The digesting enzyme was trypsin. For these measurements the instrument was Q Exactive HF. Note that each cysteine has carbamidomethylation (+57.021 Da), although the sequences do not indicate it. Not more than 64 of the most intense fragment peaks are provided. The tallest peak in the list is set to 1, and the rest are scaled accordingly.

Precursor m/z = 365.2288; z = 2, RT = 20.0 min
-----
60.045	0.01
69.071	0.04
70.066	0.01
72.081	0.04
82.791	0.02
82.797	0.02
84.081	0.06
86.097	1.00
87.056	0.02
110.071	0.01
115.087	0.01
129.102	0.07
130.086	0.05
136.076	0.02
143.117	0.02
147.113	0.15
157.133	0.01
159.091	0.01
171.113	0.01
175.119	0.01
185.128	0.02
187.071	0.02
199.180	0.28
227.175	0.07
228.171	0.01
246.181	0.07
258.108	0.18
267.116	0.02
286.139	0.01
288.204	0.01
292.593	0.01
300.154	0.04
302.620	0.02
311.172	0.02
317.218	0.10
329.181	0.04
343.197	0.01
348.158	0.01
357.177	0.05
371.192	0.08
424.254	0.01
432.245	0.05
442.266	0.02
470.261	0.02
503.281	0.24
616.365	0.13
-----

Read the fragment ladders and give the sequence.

The precursor ion at m/z 365.2288 carries charge 2+, so its neutral mass is 728.443 Da.

y ladder (C-terminus first), start = water + proton (19.018):
y1 147.113: +128.095 = K
y2 246.181: +99.068 = V
y3 317.218: +71.037 = A
y4 432.245: +115.027 = D
y5 503.281: +71.036 = A
y6 616.365: +113.084 = L/I
Step from the last y ion to MH+: 113.09 = L/I

The matching peptide is ILADAVK; 728.443 Da is its calculated mass. The steps do not tell L from I, so the letters chosen there are not shown by the ladders.

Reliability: high
Ions assigned: Imm-V = 72.081, Imm-K-NH3 = 84.081, Imm-L/I = 86.097, y1-H2O = 129.102, y1-NH3 = 130.086, internal AV-CO = 143.117, y1 = 147.113, internal LA-CO = 157.133, internal AV = 171.113, internal LA = 185.128, internal AD = 187.071, a2 = 199.180, b2 = 227.175, y2-H2O = 228.171, y2 = 246.181, internal ADA = 258.108, internal DAV = 286.139, internal LAD = 300.154, y3 = 317.218, internal ADAV = 357.177, internal LADA = 371.192, y4 = 432.245, y5 = 503.281, y6 = 616.365